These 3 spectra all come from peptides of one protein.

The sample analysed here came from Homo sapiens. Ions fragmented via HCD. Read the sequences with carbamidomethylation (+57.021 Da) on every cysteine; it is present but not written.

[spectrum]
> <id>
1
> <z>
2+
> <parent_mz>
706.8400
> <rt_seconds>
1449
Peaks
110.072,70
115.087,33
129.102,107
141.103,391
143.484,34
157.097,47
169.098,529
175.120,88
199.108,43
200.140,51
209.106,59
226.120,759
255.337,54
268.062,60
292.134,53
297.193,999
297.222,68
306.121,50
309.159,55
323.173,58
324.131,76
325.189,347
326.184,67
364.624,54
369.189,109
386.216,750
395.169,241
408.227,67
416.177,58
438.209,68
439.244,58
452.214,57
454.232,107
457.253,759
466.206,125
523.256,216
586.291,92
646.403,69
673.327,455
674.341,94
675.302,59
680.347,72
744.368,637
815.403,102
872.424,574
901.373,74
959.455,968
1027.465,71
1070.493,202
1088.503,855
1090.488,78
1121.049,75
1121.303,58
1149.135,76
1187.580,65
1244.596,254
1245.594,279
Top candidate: PAGVESGAASEAPGGR, probability 90%
Fragment assignments: 297.193 [a4], 959.455 [y11], 1088.503 [y12], 226.120 [b3], 457.253 [y5], 386.216 [y4], 744.368 [y8], 872.424 [y10], 169.098 [b2], 673.327 [y7], 141.103 [a2], 325.189 [b4], 1245.594 [y14 13C], 1244.596 [y14], 523.256 [b6-H2O], 1070.493 [y12-H2O], 369.189 [y4-NH3], 454.232 [b5], 129.102 [internal GV-CO], 815.403 [y9], 586.291 [y6], 175.120 [y1], 1027.465 [b12], 1187.580 [y13], 157.097 [internal GV]

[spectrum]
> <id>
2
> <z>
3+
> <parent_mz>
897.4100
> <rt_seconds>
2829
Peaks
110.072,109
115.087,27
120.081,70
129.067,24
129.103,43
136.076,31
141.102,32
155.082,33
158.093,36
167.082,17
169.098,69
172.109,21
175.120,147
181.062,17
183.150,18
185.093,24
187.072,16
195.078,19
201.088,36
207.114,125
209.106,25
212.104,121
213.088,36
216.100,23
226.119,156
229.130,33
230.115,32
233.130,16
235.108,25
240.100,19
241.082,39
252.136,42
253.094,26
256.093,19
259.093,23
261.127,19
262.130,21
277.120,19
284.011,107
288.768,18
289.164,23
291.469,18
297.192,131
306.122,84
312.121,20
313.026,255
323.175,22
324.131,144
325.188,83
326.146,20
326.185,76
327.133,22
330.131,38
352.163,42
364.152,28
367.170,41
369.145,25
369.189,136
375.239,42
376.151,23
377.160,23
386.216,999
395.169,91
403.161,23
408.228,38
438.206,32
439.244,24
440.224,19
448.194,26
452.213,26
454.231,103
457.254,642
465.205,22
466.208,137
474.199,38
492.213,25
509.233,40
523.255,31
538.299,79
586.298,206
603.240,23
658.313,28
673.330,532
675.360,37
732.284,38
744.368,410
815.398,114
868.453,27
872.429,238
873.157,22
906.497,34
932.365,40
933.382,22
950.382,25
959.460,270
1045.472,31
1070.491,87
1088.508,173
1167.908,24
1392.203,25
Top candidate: SFEGAEEEAVQTPAGVESGAASEAPGGR, probability 99%
Fragment assignments: 386.216 [y4], 457.254 [y5], 673.330 [y7], 744.368 [y8], 959.460 [y11], 872.429 [y10], 586.298 [y6], 1088.508 [y12], 226.119 [internal PAG], 175.120 [y1], 369.189 [y4-NH3], 207.114 [a2], 212.104 [internal PGG], 815.398 [y9], 454.231 [internal PAGVE], 1070.491 [y12-H2O], 325.188 [internal PAGV], 120.081 [Imm-F], 169.098 [internal PA], 932.365 [b9-H2O], 241.082 [internal EE-H2O], 732.284 [b7-H2O], 474.199 [b5-H2O], 330.131 [internal AEE], 201.088 [internal AE], 158.093 [y1-NH3], 229.130 [y5^2], 155.082 [internal PG], 230.115 [internal QT], 141.102 [internal PA-CO], 658.313 [y15^2], 364.152 [b3], 950.382 [b9], 492.213 [b5], 235.108 [b2], 129.067 [internal GA], 289.164 [y3], 216.100 [internal SGA], 403.161 [b4-H2O], 603.240 [b6-H2O], 259.093 [internal EE], 312.121 [internal AEE-H2O], 277.120 [internal FE], 440.224 [y5-NH3], 187.072 [internal EG]

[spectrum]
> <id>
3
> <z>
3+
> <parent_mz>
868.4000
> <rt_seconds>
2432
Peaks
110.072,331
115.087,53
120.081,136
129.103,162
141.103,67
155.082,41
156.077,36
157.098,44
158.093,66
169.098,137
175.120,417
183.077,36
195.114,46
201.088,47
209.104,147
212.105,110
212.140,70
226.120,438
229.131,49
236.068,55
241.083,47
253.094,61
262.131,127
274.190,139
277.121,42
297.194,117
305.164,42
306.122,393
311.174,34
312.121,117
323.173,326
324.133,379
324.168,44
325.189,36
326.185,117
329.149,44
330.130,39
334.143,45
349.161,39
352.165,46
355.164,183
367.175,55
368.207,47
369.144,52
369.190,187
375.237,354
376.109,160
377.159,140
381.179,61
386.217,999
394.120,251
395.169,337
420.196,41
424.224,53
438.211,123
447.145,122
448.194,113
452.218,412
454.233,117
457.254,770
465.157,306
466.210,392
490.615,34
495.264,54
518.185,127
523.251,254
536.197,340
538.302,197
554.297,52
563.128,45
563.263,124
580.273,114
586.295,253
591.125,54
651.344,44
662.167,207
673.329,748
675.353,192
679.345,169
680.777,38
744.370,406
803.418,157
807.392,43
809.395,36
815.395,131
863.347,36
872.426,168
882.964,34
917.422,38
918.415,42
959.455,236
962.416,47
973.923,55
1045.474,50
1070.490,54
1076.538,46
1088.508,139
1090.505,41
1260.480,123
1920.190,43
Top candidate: FEGAEEEAVQTPAGVESGAASEAPGGR, probability 99%
Fragment assignments: 386.217 [y4], 457.254 [y5], 673.329 [y7], 226.120 [internal PAG], 175.120 [y1], 744.370 [y8], 586.295 [y6], 959.455 [y11], 369.190 [y4-NH3], 355.164 [internal EAPG], 872.426 [y10], 1088.508 [y12], 120.081 [Imm-F], 454.233 [internal PAGVE], 312.121 [internal AEE-H2O], 212.105 [internal PGG], 158.093 [y1-NH3], 1070.490 [y12-H2O], 229.131 [y5^2], 368.207 [y4-H2O], 962.416 [b9], 334.143 [b3], 277.121 [b2], 330.130 [internal AEE], 863.347 [b8], 325.189 [internal PAGV]

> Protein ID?
LBH domain-containing protein 1 (LBHD1, Q9BQE6).

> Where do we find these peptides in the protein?
SFEGAEEEAVQTPAGVESGAASEAPGGR (203-230), FEGAEEEAVQTPAGVESGAASEAPGGR (204-230), PAGVESGAASEAPGGR (215-230).

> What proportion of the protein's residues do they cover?
Together they cover 28 out of 289 residues (10%).